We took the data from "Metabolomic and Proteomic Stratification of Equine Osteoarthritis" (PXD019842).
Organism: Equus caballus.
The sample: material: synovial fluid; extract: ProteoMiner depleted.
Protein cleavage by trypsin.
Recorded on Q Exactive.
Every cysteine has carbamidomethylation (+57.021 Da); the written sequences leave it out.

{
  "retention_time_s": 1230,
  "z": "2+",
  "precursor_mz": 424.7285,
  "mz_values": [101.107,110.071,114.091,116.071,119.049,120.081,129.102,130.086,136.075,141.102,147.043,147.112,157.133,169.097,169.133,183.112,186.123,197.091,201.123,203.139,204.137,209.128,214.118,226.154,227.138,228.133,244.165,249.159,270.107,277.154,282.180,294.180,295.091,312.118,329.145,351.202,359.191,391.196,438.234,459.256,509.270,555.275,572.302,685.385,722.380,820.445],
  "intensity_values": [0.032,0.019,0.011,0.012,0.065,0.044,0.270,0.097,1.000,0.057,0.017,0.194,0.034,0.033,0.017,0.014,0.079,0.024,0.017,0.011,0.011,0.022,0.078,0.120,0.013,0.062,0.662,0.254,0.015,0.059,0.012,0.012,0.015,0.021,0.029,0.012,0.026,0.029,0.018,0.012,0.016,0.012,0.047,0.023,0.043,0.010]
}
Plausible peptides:
1. KPDDVFK (confidence 50%)
2. something else (confidence 50%)
Peak annotations: a1+ (101.107), imm. F (120.081), y1-H2O+ (129.102), y1-NH3+ (130.086), y1+ (147.112), b2-NH3+ (209.128), b2+ (226.154), y2-NH3+ (277.154), y2+ (294.180), b5+ (555.275)